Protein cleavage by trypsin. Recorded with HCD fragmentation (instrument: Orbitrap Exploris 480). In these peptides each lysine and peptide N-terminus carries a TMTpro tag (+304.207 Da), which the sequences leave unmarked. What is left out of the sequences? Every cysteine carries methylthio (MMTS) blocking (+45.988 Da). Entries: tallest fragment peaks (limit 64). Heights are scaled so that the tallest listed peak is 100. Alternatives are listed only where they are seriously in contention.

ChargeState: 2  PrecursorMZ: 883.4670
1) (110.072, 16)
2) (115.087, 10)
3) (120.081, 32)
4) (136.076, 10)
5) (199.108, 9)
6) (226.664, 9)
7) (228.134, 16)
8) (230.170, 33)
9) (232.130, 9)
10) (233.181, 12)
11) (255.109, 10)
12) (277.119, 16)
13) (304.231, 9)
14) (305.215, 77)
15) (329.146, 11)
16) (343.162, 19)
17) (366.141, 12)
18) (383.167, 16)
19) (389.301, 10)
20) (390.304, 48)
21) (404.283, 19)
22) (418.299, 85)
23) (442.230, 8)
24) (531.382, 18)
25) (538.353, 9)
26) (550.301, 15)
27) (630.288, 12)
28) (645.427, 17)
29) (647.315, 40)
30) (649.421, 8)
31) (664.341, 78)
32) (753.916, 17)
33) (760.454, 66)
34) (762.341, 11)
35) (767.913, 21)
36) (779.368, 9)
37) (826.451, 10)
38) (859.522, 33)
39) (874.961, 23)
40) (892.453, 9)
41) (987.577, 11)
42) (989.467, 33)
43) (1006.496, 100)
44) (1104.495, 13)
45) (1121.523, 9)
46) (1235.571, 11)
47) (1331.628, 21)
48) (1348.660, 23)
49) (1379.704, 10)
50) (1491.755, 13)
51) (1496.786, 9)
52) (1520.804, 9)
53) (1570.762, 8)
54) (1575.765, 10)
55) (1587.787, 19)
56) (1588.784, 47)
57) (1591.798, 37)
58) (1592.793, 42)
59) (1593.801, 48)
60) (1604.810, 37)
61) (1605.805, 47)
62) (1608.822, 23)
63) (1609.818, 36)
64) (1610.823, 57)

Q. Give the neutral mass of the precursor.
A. Neutral mass = 2 × (m/z − 1.00728) = 1764.919 Da.

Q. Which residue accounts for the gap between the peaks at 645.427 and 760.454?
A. Here the gap is 115.027, a match for aspartate (D) with its residue mass of 115.027.

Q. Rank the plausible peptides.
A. ILNDVQDRFEVN
Probability: 98%

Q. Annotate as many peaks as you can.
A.
  1006.50 y8
  418.30 b1
  664.34 y5
  305.22 intact tag
  760.45 b4
  390.30 a1
  647.32 y5-NH3
  859.52 b5
  989.47 y8-NH3
  120.08 Imm-F
  874.96 precursor-NH3++
  1348.66 y11
  1331.63 y11-NH3
  767.91 b10++
  343.16 y3-H2O
  531.38 b2
  645.43 b3
  228.13 internal-LN
  277.12 internal-FE
  1104.50 y9-NH3
  987.58 b6
  762.34 y6-NH3
  329.15 internal-NDV
  1235.57 y10
  232.13 y2
  779.37 y6
  1121.52 y9
  442.23 internal-LNDV

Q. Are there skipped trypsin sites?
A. 1 missed, following R8.